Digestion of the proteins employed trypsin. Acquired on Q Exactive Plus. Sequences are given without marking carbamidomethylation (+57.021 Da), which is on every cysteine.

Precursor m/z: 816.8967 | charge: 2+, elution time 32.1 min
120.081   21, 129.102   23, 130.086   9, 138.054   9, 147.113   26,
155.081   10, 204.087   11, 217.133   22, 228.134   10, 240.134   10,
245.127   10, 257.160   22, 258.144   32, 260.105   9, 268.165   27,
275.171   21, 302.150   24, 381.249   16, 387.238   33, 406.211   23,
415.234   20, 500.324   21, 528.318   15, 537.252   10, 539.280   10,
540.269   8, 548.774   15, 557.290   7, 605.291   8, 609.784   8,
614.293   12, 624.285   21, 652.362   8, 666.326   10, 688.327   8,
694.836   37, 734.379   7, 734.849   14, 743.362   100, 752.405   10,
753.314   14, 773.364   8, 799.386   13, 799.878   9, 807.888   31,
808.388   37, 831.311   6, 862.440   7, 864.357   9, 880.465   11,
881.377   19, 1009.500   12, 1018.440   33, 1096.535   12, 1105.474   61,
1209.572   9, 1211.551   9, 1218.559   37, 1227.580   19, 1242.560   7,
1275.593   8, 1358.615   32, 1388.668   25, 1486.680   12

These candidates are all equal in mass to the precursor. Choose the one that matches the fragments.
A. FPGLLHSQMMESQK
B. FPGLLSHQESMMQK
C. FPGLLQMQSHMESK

B.

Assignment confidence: 99%
Interpreted peaks: {"y1 +K": 147.113, "y2 +Q": 275.171, "y3 +M": 406.211, "y4 +M": 537.252, "y5 +S": 624.285, "y7 +QE": 881.377, "y8 +H": 1018.440, "y9 +S": 1105.474, "y10 +L": 1218.559, "y10++": 609.784, "y11++ +L": 666.326, "y12 +G": 1388.668, "y12++": 694.836, "y13++ +P": 743.362, "b2 +FP": 245.127, "b3 +G": 302.150, "b4 +L": 415.234, "b5 +L": 528.318, "b7 +SH": 752.405, "b8 +Q": 880.465, "b9 +E": 1009.500, "b10 +S": 1096.535, "b10++": 548.774, "b11 +M": 1227.580, "b11++": 614.293, "b12 +M": 1358.615, "b13 +Q": 1486.680, "y1-H2O": 129.102, "y1-NH3": 130.086, "y2-H2O": 257.160, "y2-NH3": 258.144, "y7-NH3": 864.357, "b11-H2O": 1209.572, "b11-H2O++": 605.291, "a2": 217.133, "a4": 387.238, "a5": 500.324, "prec-H2O++": 807.888, "prec-NH3++": 808.388, "internal PG": 155.081, "internal MQ": 260.105, "internal PGL": 268.165, "internal PGLL": 381.249, "imm F": 120.081}